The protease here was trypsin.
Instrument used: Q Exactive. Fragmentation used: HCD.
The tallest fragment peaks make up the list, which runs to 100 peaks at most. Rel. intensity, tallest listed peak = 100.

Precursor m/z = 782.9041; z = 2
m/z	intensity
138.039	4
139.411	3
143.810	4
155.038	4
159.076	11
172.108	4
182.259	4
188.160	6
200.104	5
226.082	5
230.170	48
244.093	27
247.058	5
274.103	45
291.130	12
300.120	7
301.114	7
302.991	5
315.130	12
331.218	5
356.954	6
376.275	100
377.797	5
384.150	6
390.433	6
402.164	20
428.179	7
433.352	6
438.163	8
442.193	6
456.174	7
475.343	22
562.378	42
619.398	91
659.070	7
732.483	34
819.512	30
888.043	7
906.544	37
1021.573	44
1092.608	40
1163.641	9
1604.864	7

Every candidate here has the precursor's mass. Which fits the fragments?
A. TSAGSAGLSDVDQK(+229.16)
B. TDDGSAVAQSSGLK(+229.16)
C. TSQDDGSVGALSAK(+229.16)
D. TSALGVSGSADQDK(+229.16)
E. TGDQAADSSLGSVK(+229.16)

TGDQAADSSLGSVK(+229.16), choice E. Series b and y, matched ions: 1 for A, 1 for B, 1 for C, 1 for D and 13 for E.

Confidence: secure, 99%
Fragment ions: 376.275 = y1 | 619.398 = y4 | 230.170 = intact tag | 274.103 = b3 | 1021.573 = y8 | 562.378 = y3 | 1092.608 = y9 | 906.544 = y7 | 732.483 = y5 | 819.512 = y6 | 244.093 = int DQ | 475.343 = y2 | 402.164 = b4 | 315.130 = int DQA | 159.076 = b2 | 1163.641 = y10 | 301.114 = int GDQ | 456.174 = b5-17 | 384.150 = b4-18 | 200.104 = int QA | 172.108 = int QA-28